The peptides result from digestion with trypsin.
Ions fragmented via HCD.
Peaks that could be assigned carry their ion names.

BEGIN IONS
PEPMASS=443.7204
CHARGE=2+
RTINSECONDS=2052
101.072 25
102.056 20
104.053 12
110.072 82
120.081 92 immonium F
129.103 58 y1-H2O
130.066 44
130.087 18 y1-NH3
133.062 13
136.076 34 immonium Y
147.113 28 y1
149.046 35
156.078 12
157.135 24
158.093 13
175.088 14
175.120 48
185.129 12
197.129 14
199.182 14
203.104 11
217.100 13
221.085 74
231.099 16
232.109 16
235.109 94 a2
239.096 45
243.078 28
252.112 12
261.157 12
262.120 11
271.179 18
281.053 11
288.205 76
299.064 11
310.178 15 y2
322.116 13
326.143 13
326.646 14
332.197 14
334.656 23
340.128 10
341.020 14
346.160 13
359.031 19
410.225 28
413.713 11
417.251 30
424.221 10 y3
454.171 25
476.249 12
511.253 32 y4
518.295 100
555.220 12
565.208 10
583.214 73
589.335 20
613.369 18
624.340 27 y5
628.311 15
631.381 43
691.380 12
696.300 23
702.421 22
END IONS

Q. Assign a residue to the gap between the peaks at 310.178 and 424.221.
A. A gap of 114.043 fits asparagine (N), residue mass 114.043.

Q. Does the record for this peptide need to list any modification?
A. None.

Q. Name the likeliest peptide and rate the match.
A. {"DFISNYK": "98%"}